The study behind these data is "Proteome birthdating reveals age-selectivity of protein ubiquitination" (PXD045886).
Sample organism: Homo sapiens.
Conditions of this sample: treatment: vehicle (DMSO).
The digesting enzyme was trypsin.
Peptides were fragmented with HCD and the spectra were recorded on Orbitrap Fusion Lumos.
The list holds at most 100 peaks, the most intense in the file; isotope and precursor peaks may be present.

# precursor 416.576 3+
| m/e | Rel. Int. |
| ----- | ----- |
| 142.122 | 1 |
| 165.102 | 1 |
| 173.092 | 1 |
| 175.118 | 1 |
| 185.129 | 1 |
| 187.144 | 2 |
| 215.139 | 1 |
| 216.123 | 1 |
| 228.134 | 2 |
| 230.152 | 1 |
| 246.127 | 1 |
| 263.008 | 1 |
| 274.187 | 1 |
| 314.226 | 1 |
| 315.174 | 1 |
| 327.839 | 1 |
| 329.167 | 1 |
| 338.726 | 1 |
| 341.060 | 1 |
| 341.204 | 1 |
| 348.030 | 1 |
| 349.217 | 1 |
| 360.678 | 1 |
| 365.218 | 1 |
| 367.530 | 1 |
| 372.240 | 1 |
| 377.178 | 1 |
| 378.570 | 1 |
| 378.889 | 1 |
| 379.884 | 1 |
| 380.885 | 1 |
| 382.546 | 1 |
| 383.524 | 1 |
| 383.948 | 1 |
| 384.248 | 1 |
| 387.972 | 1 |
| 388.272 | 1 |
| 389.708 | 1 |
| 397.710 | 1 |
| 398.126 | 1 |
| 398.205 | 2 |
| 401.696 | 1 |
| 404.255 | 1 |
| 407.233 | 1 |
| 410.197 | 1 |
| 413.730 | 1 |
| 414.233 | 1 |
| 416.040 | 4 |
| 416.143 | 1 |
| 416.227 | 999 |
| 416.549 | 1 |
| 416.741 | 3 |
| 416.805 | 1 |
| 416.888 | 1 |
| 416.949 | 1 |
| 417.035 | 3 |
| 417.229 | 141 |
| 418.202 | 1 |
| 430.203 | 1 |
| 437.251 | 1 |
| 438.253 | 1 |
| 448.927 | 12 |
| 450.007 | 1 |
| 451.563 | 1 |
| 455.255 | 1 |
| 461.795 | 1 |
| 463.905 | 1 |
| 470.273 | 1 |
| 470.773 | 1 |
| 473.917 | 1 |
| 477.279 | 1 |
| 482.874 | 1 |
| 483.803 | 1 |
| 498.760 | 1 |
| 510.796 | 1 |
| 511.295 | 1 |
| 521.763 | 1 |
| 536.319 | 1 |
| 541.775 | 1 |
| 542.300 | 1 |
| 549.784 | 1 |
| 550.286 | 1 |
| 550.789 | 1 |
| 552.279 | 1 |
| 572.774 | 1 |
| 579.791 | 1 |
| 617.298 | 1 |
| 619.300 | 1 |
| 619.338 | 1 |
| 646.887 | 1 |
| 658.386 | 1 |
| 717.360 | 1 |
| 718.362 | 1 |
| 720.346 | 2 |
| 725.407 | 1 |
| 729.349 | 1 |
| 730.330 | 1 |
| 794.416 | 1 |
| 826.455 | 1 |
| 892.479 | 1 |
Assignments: 175.12 y1, 274.19 y2, 437.25 y3, 552.28 y4, 794.42 y5, 397.71 y5++, 510.80 y7++, 228.13 b2, 438.25 y3 isotope, 511.30 y7++ isotope
Top candidate: VQILK(gg)DYVR
Match confidence: 90%
Mods: a diglycine remnant of ubiquitin on K5; Chemical formula: C56H94N16O16; Intensity explained: 1%; Bonds covered: 6 of 8; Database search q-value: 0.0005; Protein's organism: Homo sapiens; Neutral mass: 1246.706 Da; Residues whose order the peaks leave open: V1-Q2